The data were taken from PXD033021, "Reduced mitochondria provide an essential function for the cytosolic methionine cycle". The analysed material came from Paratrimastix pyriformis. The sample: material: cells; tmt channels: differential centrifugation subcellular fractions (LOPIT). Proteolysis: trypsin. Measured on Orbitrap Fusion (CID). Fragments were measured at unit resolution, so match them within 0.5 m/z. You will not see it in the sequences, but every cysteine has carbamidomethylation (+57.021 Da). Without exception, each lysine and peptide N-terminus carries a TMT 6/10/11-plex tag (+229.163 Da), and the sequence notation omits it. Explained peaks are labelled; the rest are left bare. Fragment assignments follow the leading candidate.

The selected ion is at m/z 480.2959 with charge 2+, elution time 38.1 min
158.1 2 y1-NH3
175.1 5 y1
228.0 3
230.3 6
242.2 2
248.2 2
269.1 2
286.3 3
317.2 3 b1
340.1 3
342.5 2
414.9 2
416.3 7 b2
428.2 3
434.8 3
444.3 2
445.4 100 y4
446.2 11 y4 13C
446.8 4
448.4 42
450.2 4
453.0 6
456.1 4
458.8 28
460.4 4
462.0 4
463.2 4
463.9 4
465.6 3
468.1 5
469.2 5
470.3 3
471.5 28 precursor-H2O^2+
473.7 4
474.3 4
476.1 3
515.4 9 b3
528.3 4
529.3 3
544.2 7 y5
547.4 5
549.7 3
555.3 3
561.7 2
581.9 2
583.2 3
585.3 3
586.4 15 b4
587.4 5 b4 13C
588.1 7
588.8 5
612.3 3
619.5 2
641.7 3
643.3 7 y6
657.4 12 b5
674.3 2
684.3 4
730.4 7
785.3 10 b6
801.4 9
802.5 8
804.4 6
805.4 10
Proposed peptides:
* SVVAAQR, probability 95%
* SGLGLQR, probability 5%
More than one sequence is compatible with the scan.
Modified residues: only the fixed ones | Formula: C38[13C]4H75N12[15N]O12 | Monoisotopic mass: 958.5763 Da | Share of listed intensity explained: 46% | Bond coverage: 6 of 6 | Protein match: Golgin 84 (PAPYR_6915, A0ABQ8UE72) | Residues: 514-520 | Organism: Paratrimastix pyriformis | Measured neutral mass: 958.577 Da